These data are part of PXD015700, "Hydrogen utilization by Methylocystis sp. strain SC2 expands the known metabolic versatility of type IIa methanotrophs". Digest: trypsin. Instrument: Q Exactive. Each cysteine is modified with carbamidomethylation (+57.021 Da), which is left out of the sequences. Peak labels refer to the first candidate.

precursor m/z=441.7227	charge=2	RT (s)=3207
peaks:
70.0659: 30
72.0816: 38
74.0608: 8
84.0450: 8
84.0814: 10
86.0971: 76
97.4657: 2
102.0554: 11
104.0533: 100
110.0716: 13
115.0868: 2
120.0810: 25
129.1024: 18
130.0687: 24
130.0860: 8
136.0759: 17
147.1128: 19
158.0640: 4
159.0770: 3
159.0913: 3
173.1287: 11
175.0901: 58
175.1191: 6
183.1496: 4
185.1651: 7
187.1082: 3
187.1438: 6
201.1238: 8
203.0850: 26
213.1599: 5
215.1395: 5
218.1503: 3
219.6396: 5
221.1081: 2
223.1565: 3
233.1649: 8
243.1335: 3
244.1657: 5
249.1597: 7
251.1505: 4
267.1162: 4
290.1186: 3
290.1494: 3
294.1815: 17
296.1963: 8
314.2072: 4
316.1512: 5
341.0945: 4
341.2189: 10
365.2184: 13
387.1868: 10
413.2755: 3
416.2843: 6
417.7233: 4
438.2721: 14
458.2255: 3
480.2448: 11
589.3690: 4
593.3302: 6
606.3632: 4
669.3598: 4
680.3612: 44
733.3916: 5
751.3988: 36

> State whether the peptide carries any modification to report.
No, none to report.

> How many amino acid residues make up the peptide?
Length: 8 residues.

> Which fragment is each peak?
84.0814 is immonium K-NH3, 86.0971 is immonium L/I, 104.0533 is immonium M, 120.0810 is immonium F, 129.1024 is y(1)-H2O, 130.0860 is y(1)-NH3, 147.1128 is y(1), 159.0770 is int AS, 173.1287 is int SL-CO, 175.0901 is a(2), 201.1238 is int SL, 203.0850 is b(2), 290.1186 is b(3), 294.1815 is y(2), 316.1512 is int SLD, 365.2184 is y(3), 387.1868 is int ASLD, 480.2448 is y(4), 593.3302 is y(5), 680.3612 is y(6), 733.3916 is y(7)-H2O, 751.3988 is y(7)

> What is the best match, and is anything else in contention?
MASLDAFK (confidence 99%)

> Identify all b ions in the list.
b2 and b3.

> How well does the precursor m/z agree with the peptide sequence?
m/z (calc) = 441.7231; error = -1.0 ppm.